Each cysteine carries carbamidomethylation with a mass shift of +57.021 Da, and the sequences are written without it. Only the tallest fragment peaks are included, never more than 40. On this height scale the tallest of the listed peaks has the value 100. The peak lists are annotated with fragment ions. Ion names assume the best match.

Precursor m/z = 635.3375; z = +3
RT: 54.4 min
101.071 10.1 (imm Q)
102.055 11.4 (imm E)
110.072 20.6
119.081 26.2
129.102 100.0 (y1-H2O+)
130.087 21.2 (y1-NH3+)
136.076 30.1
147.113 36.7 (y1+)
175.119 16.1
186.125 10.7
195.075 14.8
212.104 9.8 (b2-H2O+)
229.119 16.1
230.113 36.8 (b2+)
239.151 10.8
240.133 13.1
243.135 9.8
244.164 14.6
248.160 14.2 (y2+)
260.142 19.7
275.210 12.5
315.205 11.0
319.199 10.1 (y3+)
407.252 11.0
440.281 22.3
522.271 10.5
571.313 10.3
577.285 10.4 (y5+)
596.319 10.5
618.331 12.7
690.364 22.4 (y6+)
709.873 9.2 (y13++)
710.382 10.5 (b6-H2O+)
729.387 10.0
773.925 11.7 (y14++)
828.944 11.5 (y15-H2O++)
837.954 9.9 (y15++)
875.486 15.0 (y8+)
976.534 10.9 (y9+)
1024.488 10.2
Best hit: TQQKLEEATGKLEEATK
Match confidence: 0.99
Intensity explained: 53% | Backbone bonds with an ion: 10 of 16 | Neutral mass: 1902.991 Da | Order not shown by the fragments: T1-Q2, L5-A8, G10-K11

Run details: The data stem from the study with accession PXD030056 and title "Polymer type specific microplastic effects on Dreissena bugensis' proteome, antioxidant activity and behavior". Sample source (organism): Dreissena rostriformis bugensis. Recorded for this sample: material: digestive gland. The protease here was trypsin. Instrument: Q Exactive HF-X.